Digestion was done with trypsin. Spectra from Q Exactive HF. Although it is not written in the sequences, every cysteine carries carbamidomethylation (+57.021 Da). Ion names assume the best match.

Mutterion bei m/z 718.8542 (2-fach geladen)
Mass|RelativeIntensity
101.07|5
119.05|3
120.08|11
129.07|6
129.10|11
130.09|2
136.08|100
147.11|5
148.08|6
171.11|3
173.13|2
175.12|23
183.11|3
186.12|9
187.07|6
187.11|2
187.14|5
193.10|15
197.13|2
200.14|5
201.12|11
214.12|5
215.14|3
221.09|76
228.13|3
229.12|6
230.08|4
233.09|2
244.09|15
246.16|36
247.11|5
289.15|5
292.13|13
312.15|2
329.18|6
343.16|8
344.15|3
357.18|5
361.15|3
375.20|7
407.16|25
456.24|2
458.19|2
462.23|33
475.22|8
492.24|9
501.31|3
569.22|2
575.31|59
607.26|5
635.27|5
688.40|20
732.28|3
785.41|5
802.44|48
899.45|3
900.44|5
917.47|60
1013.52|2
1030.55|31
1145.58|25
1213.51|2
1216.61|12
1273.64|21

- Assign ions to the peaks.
  y1: 175.12
y2: 246.16
y3: 375.20
y4: 462.23
y5: 575.31
y6: 688.40
y7: 802.44
y8: 917.47
y9: 1030.55
y10: 1145.58
y11: 1216.61
y12: 1273.64
b2: 221.09
b3: 292.13
b4: 407.16
b6: 635.27
y7-17: 785.41
y8-18: 899.45
y8-17: 900.44
y9-17: 1013.52
b7-17: 732.28
a2: 193.10
int(GA-28): 101.07
int(GA): 129.07
int(LS-28): 173.13
int(LS-18): 183.11
int(AD): 187.07
int(NI-28): 200.14
int(LS): 201.12
int(NI): 228.13
int(DL): 229.12
int(DN): 230.08
int(GAD): 244.09
int(LDN): 343.16
int(DLD): 344.15
int(GADL): 357.18
int(DLDN): 458.19
immonium Y: 136.08

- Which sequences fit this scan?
  - YGADLDNILSEAR (very high)

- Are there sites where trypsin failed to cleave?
  No, none.